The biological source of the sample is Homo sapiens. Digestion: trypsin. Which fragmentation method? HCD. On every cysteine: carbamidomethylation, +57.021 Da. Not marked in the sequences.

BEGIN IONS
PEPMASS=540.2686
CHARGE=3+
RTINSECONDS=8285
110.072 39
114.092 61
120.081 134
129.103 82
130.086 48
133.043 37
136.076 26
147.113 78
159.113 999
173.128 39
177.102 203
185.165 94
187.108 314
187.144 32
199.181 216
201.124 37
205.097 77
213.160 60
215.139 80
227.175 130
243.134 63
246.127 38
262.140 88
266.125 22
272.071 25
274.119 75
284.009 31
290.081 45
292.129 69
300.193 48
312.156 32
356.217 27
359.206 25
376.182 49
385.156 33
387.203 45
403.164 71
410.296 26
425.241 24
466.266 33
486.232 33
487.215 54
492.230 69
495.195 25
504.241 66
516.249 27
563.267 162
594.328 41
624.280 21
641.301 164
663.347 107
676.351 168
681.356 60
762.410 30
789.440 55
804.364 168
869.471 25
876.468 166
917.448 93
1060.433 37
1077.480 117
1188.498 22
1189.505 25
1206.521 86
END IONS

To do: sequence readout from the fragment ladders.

The precursor at m/z 540.2686, charge 3+, has a neutral mass of 1617.784 Da.

y series, C-terminal residue first, counted from water plus a proton (19.018):
y1 147.113: +128.095 = K
y2 262.140: +115.027 = D
y3 376.182: +114.042 = N
y4 504.241: +128.059 = Q
y5 641.301: +137.060 = H
y6 804.364: +163.063 = Y
y7 917.448: +113.084 = L/I
y8 1077.480: +160.032 = C(+57.02)
y9 1206.521: +129.041 = E
End of the y ladder to MH+: 412.27 = a gap that this step does not resolve

b ladder as read from the N-terminus, with a proton (1.007) as the base:
b2 187.108: +186.101 = perhaps S + V (order unknown)
b3 300.193: +113.085 = L/I

From b 300.193, y 1206.521 and the neutral mass: 113.08 = L/I

These singly charged ions give only part of the sequence: [186.101]LLECLYHQNDK. L is written for L/I.

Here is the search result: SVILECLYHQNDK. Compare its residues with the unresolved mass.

SV accounts for the 186.101 gap (calc. 186.100).
The peptide's calculated mass is 1617.782 Da.

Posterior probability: 0.99
Fragment matches: 159.113 = a2, 187.108 = b2, 199.181 = internal IL-CO, 804.364 = y6, 641.301 = y5, 227.175 = internal IL, 1077.480 = y8, 185.165 = internal VI-CO, 917.448 = y7, 262.140 = y2, 1206.521 = y9, 129.103 = y1-H2O, 215.139 = internal LE-CO, 147.113 = y1, 403.164 = internal LEC, 504.241 = y4, 243.134 = internal LE, 213.160 = internal VI, 487.215 = y4-NH3, 376.182 = y3, 300.193 = b3, 130.086 = y1-NH3, 290.081 = internal EC, 110.072 = imm(H), 133.043 = imm(C(cam)), 385.156 = internal LEC-H2O, 486.232 = y4-H2O, 516.249 = internal ILEC, 356.217 = internal ILE, 136.076 = imm(Y), 272.071 = internal EC-H2O, 495.195 = internal HQND, 1189.505 = y9-NH3, 266.125 = internal HQ, 624.280 = y5-NH3